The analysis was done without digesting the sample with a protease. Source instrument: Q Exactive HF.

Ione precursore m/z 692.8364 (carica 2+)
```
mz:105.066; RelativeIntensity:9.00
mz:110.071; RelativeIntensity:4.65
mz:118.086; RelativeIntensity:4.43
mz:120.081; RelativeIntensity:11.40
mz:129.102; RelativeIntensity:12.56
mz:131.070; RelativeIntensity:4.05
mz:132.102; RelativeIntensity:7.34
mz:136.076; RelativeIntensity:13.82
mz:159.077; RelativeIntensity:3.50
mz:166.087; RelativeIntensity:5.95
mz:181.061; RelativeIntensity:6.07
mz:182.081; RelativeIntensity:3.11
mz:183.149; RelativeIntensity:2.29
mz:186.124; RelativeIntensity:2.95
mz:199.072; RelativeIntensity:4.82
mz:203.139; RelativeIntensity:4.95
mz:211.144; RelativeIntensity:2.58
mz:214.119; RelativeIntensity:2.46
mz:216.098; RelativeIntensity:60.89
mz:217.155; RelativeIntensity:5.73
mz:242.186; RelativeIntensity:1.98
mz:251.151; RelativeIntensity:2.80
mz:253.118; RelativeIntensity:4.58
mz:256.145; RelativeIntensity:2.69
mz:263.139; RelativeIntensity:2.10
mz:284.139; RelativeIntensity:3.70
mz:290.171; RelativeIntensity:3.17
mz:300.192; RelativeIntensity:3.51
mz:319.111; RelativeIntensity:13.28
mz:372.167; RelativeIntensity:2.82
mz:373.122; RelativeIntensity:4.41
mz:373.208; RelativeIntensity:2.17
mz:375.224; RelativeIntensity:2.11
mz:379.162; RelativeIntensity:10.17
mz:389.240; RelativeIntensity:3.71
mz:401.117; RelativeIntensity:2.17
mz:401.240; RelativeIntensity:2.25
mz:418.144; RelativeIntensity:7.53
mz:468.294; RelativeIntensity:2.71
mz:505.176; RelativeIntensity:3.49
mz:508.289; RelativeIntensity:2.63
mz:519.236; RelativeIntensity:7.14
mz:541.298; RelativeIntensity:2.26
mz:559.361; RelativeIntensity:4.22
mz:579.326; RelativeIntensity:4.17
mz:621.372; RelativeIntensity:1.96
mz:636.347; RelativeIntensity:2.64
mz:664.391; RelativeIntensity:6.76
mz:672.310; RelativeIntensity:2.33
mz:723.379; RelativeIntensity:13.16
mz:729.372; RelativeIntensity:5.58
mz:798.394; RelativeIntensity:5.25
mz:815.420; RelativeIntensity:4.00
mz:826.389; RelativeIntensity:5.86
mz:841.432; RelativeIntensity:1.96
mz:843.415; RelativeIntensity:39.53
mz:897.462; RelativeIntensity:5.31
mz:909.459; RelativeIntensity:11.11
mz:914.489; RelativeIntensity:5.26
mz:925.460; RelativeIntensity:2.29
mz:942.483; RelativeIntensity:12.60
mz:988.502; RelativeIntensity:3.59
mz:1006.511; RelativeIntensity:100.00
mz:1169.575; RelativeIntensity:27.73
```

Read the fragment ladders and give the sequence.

Precursor: m/z 692.8364; charge: 2+; neutral mass: 1383.658 Da.

y ions, from the C-terminus, starting at water plus a proton (19.018):
y1 166.087: +147.069 = F
y2 253.118: +87.031 = S
y4 508.289: +255.171 = a gap that fits R + V (order open)
y5 636.347: +128.058 = Q
y6 723.379: +87.032 = S
y7 909.459: +186.080 = W
y8 1006.511: +97.052 = P
y9 1169.575: +163.064 = Y
Mass difference, last y ion to MH+: 215.09 = a gap that fits N + T, or Q + S (order open)

b series (read from the N-terminus; start 1.007, a proton):
b2 216.098: +215.091 = a gap that fits N + T, or Q + S (order open)
b3 379.162: +163.064 = Y

These singly charged ions give only part of the sequence: <gap 215.091>YPWSQ<gap 255.171>SF.

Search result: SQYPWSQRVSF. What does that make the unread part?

215.091 Da is SQ, whose residues add up to 215.091.
255.171 Da is RV, whose residues add up to 255.170.
The whole peptide comes to 1383.657 Da, against 1383.658 measured.

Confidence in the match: 0.99
Peak labels: 120.081 F immonium, 136.076 Y immonium, 166.087 y1, 199.072 b2-NH3, 216.098 b2, 253.118 y2, 256.145 int(PW-CO), 284.139 int(PW), 379.162 b3, 508.289 y4, 636.347 y5, 723.379 y6, 909.459 y7, 988.502 y8-H2O, 1006.511 y8, 1169.575 y9